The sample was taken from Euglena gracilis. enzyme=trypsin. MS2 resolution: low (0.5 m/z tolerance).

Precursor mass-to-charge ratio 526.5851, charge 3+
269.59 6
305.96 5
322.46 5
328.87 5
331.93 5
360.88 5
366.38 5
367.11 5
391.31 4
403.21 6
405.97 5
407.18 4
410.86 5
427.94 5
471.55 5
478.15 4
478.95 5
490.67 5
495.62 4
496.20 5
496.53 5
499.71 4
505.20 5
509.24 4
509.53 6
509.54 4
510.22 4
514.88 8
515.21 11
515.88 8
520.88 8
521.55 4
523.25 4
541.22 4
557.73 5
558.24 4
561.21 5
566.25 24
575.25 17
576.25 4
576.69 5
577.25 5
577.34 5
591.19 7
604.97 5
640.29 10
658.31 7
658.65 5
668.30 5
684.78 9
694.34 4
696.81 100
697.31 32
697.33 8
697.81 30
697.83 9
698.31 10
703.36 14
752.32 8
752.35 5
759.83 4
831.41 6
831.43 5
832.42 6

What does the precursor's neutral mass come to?
Multiplying (m/z − 1.00728) by 3 gives a neutral mass of 1576.733 Da.

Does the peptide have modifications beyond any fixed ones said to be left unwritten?
No, nothing to report.

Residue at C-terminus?
Arginine, i.e. R.

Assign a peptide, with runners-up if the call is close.
GQGGFNWQKGDLDR, very high

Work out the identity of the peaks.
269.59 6 unknown
305.96 5 unknown
322.46 5 unknown
328.87 5 unknown
331.93 5 unknown
360.88 5 unknown
366.38 5 unknown
367.11 5 unknown
391.31 4 unknown
403.21 6 y3
405.97 5 unknown
407.18 4 unknown
410.86 5 unknown
427.94 5 unknown
471.55 5 unknown
478.15 4 unknown
478.95 5 unknown
490.67 5 unknown
495.62 4 unknown
496.20 5 unknown
496.53 5 unknown
499.71 4 unknown
505.20 5 unknown
509.24 4 unknown
509.53 6 unknown
509.54 4 unknown
510.22 4 unknown
514.88 8 unknown
515.21 11 unknown
515.88 8 unknown
520.88 8 prec-H2O^3
521.55 4 unknown
523.25 4 unknown
541.22 4 unknown
557.73 5 unknown
558.24 4 unknown
561.21 5 b6
566.25 24 y9^2
575.25 17 y5
576.25 4 y5+i
576.69 5 unknown
577.25 5 unknown
577.34 5 unknown
591.19 7 unknown
604.97 5 unknown
640.29 10 y10^2
658.31 7 unknown
658.65 5 unknown
668.30 5 unknown
684.78 9 unknown
694.34 4 unknown
696.81 100 y12^2
697.31 32 unknown
697.33 8 unknown
697.81 30 unknown
697.83 9 unknown
698.31 10 unknown
703.36 14 y6
752.32 8 unknown
752.35 5 unknown
759.83 4 unknown
831.41 6 y7
831.43 5 unknown
832.42 6 unknown

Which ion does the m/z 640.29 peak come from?
For m/z 640.29, the assignment is y10^2: the last 10 residues (FNWQKGDLDR), charge 2+.